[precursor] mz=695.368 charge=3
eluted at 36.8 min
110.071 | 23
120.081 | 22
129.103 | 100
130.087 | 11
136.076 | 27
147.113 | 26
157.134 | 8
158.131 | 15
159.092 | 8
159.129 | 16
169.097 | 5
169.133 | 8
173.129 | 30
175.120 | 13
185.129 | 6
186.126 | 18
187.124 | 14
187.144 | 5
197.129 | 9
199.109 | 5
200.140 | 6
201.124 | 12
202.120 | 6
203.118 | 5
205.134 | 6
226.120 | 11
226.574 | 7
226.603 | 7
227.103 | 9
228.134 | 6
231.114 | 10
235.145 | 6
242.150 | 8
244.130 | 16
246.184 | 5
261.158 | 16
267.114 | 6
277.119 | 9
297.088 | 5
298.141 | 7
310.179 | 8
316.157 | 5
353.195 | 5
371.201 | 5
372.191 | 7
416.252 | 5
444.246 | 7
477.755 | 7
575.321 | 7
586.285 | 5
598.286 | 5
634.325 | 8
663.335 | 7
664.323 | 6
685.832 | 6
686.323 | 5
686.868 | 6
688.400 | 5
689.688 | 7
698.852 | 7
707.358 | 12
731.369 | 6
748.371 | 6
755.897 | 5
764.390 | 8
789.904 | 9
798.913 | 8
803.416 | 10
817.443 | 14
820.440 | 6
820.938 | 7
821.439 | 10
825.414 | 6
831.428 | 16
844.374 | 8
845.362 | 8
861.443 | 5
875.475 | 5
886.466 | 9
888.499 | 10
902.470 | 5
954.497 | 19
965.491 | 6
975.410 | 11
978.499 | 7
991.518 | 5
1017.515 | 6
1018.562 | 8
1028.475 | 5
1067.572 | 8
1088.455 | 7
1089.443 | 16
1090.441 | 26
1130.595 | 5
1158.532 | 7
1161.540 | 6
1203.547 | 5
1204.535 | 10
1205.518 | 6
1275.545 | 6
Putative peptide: KDSIISNQMIHELSVQNK
Chance of being right: 0.99
Not ruled out: none close
Theoretical neutral mass: 2083.0732 Da | Matched intensity: 38% | Bond coverage: 13 of 17 | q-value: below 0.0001 | From protein: Protein TIC 214 (TIC214, P56785) | Species: Arabidopsis thaliana | Measured neutral mass: 2083.082 Da
Peaks accounted for:
110.071 → imm H
129.103 → y1-H2O
130.087 → y1-NH3
147.113 → y1
226.120 → b2-H2O
227.103 → b2-NH3
244.130 → b2
261.158 → y2
372.191 → y3-NH3
416.252 → a4
444.246 → b4
477.755 → y8++
575.321 → y5
634.325 → b11++
688.400 → y6
689.688 → precursor-NH3+++
698.852 → b12++
764.390 → y13++
789.904 → b14-H2O++
798.913 → b14++
817.443 → y7
820.938 → y14++
821.439 → y14++ M+1
886.466 → b8
954.497 → y8
978.499 → y17++
1017.515 → b9
1067.572 → y9
1130.595 → b10

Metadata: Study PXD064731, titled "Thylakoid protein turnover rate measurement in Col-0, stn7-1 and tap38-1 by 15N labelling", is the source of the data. Material from Arabidopsis thaliana was analysed. Conditions of this sample: strain: Col-0; genotype: wild type; treatment: 15N metabolic labelling. Protein digestion was performed with trypsin. The peptide ions were fragmented by HCD; the mass spectrometer was Orbitrap Exploris 240.